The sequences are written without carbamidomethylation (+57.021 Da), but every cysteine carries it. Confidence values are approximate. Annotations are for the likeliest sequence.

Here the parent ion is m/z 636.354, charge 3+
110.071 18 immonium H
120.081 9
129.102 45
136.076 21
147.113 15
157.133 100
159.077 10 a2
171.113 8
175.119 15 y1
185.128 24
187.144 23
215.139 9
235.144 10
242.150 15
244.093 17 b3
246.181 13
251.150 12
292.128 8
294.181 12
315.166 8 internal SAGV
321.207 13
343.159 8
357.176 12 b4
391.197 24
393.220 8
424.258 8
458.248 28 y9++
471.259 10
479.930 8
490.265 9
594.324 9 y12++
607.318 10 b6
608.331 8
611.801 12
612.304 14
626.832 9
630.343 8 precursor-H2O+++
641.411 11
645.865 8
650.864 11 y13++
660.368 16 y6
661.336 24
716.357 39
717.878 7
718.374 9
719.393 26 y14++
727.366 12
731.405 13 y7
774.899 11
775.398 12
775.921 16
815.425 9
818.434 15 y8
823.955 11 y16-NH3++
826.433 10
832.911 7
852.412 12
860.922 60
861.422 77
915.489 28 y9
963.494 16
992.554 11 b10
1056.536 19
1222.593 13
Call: DAGLLHISGKPSAGVSLER
Match probability: 0.90
Modifications: none; Chemical formula: C82H139N25O27; Explained intensity: 24%; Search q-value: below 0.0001; Protein: Insulinase family protein (DWX27_10750, A0AAQ0LMH3); Location: 297-315; Protein's organism: Bacteroides intestinalis; Order taken from the database: D1-G3, S8-K10, G14-E18
Likely co-fragmented peptide: AIGNNLVCVHVNHGLMR, 3+, precursor 635.32. Ions: b2 185.128, b3 242.150, y6 727.366, y7 826.433, y8 963.494, y10 1222.593

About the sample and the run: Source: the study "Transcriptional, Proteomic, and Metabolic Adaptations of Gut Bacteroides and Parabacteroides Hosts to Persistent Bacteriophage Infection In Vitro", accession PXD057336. Digest: trypsin. Recorded with HCD fragmentation (instrument: Orbitrap Exploris 480).